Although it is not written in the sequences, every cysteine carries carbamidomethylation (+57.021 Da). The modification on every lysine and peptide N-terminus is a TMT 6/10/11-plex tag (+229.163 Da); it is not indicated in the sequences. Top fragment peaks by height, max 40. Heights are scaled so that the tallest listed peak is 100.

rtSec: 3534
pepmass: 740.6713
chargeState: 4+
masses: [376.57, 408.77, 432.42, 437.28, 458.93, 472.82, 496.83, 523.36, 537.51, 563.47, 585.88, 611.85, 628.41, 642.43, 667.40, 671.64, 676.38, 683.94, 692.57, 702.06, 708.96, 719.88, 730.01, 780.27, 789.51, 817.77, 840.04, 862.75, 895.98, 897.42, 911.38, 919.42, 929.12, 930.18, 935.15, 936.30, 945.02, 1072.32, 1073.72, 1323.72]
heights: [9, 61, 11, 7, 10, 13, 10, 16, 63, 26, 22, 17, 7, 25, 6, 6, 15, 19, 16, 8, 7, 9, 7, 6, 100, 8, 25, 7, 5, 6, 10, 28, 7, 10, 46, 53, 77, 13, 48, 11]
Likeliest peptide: KIDGAEPLTPEETEEKEK
Match confidence: very likely
Modified residues: only the fixed ones
Chemical formula: C119[13C]16H223N25[15N]4O43
Cleavages seen: 7 of 17
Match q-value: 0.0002
Protein: SWI/SNF-related matrix-associated actin-dependent regulator of chromatin subfamily A member 1 (SMARCA1, P28370)
Protein's organism: Homo sapiens
Order not fixed by the main ion series: K1-D3, A5-E6, L8-T9, P10-E12, T13-E15, K16-K18
Assignments:
408.77	b3^2
437.28	b4^2
611.85	y6^2
692.57	b9^2
862.75	y3
895.98	y11^2
945.02	y12^2

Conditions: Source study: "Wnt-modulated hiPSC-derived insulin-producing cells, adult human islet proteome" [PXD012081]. Sample: Homo sapiens. Recorded for this sample: run type: fraction series; material: hiPSC-derived pancreatic endocrine cells and adult pancreatic islets (mixed in TMT pool); extract: basic pH reversed-phase peptide fraction. Proteins were digested with trypsin. Peptides were fragmented with CID and the spectra were recorded on Orbitrap Fusion. MS2 resolution: low (0.5 m/z tolerance).